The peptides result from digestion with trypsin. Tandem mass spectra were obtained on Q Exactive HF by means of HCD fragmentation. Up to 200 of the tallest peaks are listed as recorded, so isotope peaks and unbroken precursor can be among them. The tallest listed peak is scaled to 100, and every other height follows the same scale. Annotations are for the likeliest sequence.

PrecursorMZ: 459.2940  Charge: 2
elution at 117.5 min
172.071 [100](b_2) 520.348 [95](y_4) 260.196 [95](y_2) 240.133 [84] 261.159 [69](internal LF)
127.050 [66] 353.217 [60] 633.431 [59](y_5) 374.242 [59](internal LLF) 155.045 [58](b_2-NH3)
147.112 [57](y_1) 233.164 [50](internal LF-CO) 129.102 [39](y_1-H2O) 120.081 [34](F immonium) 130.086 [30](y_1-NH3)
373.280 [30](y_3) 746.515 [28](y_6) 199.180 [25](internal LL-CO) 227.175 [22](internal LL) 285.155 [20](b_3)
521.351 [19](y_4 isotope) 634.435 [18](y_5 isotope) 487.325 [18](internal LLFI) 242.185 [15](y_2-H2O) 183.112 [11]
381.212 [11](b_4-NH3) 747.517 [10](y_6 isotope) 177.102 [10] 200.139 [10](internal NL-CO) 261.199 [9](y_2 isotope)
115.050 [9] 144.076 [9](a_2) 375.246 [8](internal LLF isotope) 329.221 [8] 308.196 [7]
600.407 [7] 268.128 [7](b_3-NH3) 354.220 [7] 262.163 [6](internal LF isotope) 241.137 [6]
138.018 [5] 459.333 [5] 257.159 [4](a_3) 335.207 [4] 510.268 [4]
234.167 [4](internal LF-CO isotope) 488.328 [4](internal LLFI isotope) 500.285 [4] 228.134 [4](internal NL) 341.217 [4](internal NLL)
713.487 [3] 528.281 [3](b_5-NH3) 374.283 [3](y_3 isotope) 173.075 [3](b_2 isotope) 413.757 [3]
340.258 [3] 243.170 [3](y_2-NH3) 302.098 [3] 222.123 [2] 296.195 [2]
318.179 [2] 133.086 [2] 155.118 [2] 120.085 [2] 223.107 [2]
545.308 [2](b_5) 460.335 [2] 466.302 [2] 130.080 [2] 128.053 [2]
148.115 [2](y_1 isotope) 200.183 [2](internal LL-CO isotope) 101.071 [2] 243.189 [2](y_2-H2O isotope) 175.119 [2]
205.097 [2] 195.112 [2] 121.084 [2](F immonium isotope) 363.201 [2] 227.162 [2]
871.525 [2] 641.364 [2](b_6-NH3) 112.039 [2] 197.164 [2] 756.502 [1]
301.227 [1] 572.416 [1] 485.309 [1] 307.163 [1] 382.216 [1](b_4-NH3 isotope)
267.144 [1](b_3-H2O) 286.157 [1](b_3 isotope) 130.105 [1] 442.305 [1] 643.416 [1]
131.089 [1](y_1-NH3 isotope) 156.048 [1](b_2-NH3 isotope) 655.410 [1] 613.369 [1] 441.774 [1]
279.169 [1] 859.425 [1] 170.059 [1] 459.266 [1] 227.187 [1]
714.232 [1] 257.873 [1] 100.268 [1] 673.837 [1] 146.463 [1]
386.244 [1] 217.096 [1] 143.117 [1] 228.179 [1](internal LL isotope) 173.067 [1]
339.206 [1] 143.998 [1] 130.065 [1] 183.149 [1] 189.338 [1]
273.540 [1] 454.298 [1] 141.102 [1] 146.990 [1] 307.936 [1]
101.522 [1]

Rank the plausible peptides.
1) GNLLFILK (99%)

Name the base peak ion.
m/z 172.071 represents b_2, namely the first 2 residues (GN), charge 1+.